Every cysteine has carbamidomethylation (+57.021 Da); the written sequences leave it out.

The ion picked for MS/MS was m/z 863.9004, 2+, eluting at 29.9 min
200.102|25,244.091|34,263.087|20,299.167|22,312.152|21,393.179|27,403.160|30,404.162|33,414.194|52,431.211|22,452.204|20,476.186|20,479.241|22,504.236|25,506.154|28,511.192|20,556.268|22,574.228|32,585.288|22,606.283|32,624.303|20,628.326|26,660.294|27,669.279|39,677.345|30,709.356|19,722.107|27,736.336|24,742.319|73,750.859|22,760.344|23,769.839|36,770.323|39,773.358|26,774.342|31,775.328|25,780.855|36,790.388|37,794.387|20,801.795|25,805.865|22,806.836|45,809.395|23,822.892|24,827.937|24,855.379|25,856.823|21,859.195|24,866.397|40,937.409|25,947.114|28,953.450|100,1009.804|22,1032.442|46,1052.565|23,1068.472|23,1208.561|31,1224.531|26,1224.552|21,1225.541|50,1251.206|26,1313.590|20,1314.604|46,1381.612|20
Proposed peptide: VAQDCTVYNSDVIDK
Reliability: 50%
Peak identities: b3 at 299.167, b4 at 414.194, b5 at 574.228, y13-H2O²⁺ at 769.839, y13-NH3²⁺ at 770.323, y7-NH3 at 773.358, b7 at 774.342, y7 at 790.388, y14-NH3²⁺ at 805.865, prec-NH3²⁺ at 855.379, b8 at 937.409, y8 at 953.450, y11 at 1313.590

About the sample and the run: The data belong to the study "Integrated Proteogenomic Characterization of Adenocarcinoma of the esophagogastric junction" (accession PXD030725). Sampled organism(s): Homo sapiens. Digest: trypsin. The peptides were measured on autoflex.